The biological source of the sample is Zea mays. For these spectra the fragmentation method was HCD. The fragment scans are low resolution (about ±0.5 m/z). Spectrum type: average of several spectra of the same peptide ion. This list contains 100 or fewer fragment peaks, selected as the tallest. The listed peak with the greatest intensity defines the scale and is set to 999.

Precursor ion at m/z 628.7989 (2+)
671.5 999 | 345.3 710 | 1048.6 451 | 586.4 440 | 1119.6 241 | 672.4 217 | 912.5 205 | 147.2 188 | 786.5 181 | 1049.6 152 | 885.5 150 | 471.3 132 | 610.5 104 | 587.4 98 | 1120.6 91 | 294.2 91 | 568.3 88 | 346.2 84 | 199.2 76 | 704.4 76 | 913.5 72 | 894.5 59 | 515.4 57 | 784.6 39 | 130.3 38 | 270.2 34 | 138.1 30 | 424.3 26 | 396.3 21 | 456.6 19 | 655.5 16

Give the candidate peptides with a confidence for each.
HAYVDPNDPTK 0.99

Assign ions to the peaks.
130.3  y1-NH3
147.2  y1
345.3  y3
471.3  b4
568.3  b5-H2O
586.4  b5
587.4  b5 M+1
655.5  a6
671.5  y6
672.4  y6 M+1
786.5  y7
885.5  y8
894.5  b8-H2O
912.5  b8
913.5  b8 M+1
1048.6  y9
1049.6  y9 M+1
1119.6  y10
1120.6  y10 M+1

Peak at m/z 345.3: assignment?
m/z 345.3 is labelled y3, which refers to the last 3 residues (PTK), charge 1+.

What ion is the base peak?
The ion y6 accounts for m/z 671.5: the last 6 residues (PNDPTK), charge 1+.

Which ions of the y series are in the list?
y1, y3, y6, y7, y8, y9 and y10.